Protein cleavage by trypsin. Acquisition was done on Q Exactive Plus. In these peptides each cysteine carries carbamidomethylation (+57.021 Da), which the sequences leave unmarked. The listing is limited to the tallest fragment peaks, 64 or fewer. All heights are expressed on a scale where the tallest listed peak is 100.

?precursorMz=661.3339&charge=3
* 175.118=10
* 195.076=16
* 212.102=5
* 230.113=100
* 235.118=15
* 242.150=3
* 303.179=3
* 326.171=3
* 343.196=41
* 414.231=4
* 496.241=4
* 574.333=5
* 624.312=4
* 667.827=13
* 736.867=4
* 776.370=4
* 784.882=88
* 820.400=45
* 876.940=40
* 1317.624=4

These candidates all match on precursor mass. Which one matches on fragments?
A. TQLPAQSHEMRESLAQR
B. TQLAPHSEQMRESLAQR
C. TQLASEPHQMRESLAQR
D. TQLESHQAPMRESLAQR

Choose B, TQLAPHSEQMRESLAQR. The b and y ion matches total 7 for A, 11 for B, 9 for C and 7 for D.

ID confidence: 99%
Identified fragments:
230.113 → b_2
784.882 → y_13++
820.400 → y_14++
343.196 → b_3
876.940 → y_15++
235.118 → int PH
667.827 → y_11++
175.118 → y_1
574.333 → y_5
212.102 → b_2-H2O
776.370 → y_13-NH3++
1317.624 → y_11-NH3
624.312 → y_10++
414.231 → b_4
326.171 → b_3-NH3
303.179 → y_2
242.150 → int QL